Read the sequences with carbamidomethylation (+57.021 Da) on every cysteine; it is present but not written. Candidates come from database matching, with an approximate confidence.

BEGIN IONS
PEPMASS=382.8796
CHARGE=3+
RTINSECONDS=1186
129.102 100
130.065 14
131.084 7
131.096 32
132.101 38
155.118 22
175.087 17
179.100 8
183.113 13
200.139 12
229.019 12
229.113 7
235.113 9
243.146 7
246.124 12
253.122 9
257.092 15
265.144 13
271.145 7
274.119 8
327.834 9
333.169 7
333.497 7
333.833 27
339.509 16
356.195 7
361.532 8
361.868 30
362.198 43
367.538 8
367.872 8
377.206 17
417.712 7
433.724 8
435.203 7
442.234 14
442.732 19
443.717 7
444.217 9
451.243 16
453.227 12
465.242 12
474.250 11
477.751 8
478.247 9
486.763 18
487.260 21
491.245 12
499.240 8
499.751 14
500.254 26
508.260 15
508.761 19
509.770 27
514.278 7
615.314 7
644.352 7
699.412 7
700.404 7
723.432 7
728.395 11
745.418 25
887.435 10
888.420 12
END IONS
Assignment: KAW(+15.99)GGKKENL
Assignment confidence: 0.75
Observed mass: 1145.617 Da
Fragment assignments: y1 = 132.101; b2-NH3 = 183.113; b2 = 200.139; internal GGK = 243.146; precursor-NH3+++ = 377.206; b8-NH3++ = 442.732; b8++ = 451.243; y8-H2O++ = 465.242; y8++ = 474.250; b9-NH3++ = 499.751; y9++ = 509.770; b6 = 644.352; y7-NH3 = 728.395; y7 = 745.418

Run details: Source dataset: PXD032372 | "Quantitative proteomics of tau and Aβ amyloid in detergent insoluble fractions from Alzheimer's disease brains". Taxonomy: Homo sapiens. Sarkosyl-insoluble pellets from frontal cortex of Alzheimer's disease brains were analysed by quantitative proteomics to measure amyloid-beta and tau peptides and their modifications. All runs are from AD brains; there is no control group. Experimental condition: material: frontal cortex; clinical group: Alzheimer's disease. The protease here was Lys-N. Note that the data were acquired on Orbitrap Eclipse with HCD fragmentation.